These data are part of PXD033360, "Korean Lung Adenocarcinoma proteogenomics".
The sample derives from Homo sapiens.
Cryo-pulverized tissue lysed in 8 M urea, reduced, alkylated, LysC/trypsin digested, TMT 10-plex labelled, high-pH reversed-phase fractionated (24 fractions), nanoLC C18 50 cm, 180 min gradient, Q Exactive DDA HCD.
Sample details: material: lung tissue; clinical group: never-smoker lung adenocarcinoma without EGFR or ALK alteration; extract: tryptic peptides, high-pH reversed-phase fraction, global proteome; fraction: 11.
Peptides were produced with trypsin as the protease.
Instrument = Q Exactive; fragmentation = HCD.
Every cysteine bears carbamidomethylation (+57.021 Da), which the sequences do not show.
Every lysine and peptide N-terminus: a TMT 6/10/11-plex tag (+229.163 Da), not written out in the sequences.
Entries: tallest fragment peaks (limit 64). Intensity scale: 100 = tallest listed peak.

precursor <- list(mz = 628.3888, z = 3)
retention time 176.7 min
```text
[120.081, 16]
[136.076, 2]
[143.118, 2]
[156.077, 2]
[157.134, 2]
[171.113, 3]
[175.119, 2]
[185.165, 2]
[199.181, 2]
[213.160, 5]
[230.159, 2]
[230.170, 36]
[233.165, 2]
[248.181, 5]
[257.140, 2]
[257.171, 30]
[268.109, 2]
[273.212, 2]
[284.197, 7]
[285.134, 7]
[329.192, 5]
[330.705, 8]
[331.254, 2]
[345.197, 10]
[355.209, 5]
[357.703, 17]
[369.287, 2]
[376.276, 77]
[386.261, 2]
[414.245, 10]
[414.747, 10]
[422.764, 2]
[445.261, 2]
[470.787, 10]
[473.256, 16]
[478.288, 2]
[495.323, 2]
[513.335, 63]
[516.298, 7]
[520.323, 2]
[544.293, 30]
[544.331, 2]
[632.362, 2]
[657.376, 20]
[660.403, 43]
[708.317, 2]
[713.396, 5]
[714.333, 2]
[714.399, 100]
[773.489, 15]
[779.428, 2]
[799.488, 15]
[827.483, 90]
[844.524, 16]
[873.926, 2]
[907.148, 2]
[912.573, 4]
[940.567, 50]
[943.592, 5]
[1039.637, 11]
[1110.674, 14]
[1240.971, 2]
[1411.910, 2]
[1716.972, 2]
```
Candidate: DQAIGLLVAIFHK
Probability correct: 0.99
Other possibilities: none in contention
Mods: only the fixed ones; Intensity explained: 87%; Observed mass: 1882.145 Da; Cleavage: one end was not made by the enzyme; Order not shown by the fragments: none
Peak identities: 120.081 F immonium, 143.118 internal IG-CO, 171.113 internal IG, 185.165 internal LV-CO, 213.160 internal LV, 230.170 intact tag, 257.140 internal FH-CO, 257.171 y2++, 284.197 internal IGL, 285.134 internal FH, 330.705 y3++, 345.197 b1, 376.276 y1, 422.764 y5++, 445.261 a2, 473.256 b2, 495.323 y2-H2O, 513.335 y2, 516.298 a3, 520.323 y7-NH3++, 544.293 b3, 657.376 b4, 660.403 y3, 714.399 b5, 773.489 y4, 799.488 a6, 827.483 b6, 844.524 y5, 912.573 a7, 940.567 b7, 943.592 y6, 1039.637 b8, 1110.674 b9